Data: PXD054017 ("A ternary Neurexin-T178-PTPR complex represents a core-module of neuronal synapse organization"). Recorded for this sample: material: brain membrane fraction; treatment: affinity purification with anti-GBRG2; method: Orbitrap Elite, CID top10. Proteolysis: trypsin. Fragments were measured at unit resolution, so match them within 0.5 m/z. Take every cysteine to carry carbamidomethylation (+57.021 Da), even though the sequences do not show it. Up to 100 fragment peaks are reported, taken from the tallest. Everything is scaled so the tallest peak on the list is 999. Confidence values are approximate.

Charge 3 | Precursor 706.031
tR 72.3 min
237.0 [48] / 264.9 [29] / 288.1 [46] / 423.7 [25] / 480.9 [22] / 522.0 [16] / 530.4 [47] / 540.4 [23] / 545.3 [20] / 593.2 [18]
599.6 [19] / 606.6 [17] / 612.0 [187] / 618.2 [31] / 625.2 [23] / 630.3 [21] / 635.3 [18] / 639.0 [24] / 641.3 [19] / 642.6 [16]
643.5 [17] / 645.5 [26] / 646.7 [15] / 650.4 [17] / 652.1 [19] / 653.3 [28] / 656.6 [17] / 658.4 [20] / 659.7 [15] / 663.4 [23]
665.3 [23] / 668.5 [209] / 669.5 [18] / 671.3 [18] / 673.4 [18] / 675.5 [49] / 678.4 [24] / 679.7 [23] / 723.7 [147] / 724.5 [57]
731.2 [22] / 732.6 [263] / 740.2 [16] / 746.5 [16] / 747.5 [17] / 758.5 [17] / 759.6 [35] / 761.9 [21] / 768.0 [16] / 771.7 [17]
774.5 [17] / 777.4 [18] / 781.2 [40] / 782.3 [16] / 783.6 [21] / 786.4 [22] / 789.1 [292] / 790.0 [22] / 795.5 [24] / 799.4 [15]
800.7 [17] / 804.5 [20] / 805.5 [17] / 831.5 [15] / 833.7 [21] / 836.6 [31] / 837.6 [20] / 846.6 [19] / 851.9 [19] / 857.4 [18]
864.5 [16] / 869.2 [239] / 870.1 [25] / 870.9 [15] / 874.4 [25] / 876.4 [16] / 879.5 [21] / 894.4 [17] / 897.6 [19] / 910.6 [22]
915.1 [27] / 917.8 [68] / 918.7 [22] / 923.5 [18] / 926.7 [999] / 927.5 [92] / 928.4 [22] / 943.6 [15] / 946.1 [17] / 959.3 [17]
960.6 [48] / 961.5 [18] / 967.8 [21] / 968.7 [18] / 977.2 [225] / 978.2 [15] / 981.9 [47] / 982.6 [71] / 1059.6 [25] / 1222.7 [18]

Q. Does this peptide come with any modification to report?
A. No modifications to list.

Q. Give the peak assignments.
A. 288.1 = y2, 658.4 = y5, 759.6 = y6, 960.6 = y8, 480.9 = y8 2+, 1059.6 = y9, 530.4 = y9 2+, 612.0 = y10 2+, 668.5 = y11 2+, 732.6 = y12 2+, 789.1 = y13 2+, 869.2 = y14 2+, 926.7 = y15 2+, 977.2 = y16 2+, 653.3 = b5, 781.2 = b6, 786.4 = b13 2+, 915.1 = b15 2+, 723.7 = y12-H2O 2+ or y12-NH3 2+, 782.3 = b6 isotope, 961.5 = y8 isotope

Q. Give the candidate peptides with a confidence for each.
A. YTDCLQLYVNSTLKELR 99%

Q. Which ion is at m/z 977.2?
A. For m/z 977.2, the assignment is y16 2+: the last 16 residues (TDCLQLYVNSTLKELR), charge 2+.

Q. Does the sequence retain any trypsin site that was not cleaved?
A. Count: 1. Location: after K14.

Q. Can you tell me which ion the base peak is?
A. Ion: y15 2+. m/z: 926.7. Corresponds to the last 15 residues (DCLQLYVNSTLKELR), charge 2+.

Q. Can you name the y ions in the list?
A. y2, y5, y6, y8, y9, y10, y11, y12, y13, y14, y15 and y16.